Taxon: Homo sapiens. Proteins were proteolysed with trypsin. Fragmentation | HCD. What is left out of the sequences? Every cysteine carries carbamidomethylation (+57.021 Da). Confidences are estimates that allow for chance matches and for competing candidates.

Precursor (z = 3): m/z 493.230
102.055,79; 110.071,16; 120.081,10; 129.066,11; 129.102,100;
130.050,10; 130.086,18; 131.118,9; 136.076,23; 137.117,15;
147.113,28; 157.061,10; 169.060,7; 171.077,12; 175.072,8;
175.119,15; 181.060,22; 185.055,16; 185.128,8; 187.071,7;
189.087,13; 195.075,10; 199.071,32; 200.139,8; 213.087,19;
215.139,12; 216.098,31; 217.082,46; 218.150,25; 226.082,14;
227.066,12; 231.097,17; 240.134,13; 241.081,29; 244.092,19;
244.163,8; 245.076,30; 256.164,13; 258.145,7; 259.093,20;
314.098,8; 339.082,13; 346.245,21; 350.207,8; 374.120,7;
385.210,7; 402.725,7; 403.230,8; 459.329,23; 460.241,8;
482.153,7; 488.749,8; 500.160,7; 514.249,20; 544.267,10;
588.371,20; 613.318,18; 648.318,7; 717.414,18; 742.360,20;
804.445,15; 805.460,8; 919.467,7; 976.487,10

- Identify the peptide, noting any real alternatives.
  NEEEGN[Deamidated]SEEIKAK [99%]

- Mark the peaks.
  147.113 -> y_1 +K; 218.150 -> y_2 +A; 346.245 -> y_3 +K; 459.329 -> y_4 +I; 588.371 -> y_5 +E; 717.414 -> y_6 +E; 804.445 -> y_7 +S; 402.725 -> y_7^2+; 919.467 -> y_8 +N[Deamidated]; 460.241 -> y_8^2+; 976.487 -> y_9 +G; 488.749 -> y_9^2+; 244.092 -> b_2 +NE; 129.102 -> y_1-H2O; 130.086 -> y_1-NH3; 200.139 -> y_2-H2O; 350.207 -> y_6-H2O^2+; 544.267 -> y_10-H2O^2+; 226.082 -> b_2-H2O; 227.066 -> b_2-NH3; 216.098 -> a_2; 102.055 -> imm. E

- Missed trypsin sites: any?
  1 found, after K11.

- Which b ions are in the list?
  b2.

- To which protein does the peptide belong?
  CAAX prenyl protease 1 homolog (ZMPSTE24, O75844), residues 304 to 316.